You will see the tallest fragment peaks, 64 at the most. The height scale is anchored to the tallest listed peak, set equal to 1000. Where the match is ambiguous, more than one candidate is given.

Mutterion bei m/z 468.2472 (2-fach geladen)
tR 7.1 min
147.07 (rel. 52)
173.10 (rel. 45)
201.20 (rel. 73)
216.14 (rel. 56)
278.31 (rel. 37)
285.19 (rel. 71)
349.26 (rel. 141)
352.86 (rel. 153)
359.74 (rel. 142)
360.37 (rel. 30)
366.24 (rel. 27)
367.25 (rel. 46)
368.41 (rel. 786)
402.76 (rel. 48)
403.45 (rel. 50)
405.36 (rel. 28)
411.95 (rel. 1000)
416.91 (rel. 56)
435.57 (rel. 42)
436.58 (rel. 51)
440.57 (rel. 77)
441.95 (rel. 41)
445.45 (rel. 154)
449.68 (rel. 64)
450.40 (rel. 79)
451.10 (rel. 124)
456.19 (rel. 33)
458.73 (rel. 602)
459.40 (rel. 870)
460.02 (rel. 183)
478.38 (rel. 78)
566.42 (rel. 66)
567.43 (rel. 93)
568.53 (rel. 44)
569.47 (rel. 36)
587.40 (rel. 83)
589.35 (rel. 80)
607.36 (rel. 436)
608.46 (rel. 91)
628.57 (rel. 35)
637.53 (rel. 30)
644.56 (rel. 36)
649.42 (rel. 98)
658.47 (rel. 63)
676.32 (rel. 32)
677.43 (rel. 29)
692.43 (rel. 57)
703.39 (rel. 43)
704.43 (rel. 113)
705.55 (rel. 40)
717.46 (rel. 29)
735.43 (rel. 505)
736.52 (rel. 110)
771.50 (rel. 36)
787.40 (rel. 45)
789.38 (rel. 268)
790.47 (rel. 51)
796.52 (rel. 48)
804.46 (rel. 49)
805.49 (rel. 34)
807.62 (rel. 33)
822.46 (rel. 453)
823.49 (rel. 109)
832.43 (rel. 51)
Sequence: ISKEEAMK
Reliability: 99%
Calculated mass: 934.4794 Da; Precursor error: +0.5 ppm; Intensity explained: 62%; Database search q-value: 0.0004; Order not shown by the fragments: none
Peak annotations: 278.31 (y2), 349.26 (y3), 478.38 (y4), 607.36 (y5), 735.43 (y6), 368.41 (y6²⁺), 822.46 (y7), 411.95 (y7²⁺), 201.20 (b2), 587.40 (b5), 658.47 (b6), 789.38 (b7), 589.35 (y5-H2O), 717.46 (y6-H2O), 804.46 (y7-H2O), 771.50 (b7-H2O), 459.40 (precursor-H2O²⁺), 608.46 (y5+i), 736.52 (y6+i), 790.47 (b7+i), 823.49 (y7+i)

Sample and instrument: Biological source: Magallana gigas. Protein cleavage by trypsin. The fragments were produced by CID. Fragments were measured at unit resolution, so match them within 0.5 m/z.